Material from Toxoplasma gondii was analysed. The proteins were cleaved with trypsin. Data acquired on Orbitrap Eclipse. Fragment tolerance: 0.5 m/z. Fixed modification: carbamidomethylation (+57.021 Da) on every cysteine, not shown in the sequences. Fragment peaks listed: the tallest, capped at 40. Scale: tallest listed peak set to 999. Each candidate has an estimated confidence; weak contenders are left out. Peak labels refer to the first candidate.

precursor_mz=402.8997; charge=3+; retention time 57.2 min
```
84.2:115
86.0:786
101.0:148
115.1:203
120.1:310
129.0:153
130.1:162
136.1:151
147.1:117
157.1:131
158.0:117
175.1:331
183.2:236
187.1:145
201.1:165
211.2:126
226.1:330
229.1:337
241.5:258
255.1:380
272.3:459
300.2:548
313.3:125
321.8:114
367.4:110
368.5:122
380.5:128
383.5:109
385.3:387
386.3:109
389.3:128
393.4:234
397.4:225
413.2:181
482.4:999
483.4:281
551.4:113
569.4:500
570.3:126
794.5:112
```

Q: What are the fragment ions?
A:
y1-H2O 157.1
y1 175.1
a2 201.1
b2-H2O 211.2
b2 229.1
y2 272.3
b3 300.2
y3 385.3
y3 M+1 386.3
b4 413.2
y4 482.4
y4 M+1 483.4
y5-H2O 551.4
y5 569.4
y5 M+1 570.3
y7 794.5

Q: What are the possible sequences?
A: LDALPQSPLPR (99%)

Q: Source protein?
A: Uncharacterized protein (TGME49_244470, S8GFE9), residues 924 to 934.

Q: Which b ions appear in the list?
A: b2, b3 and b4.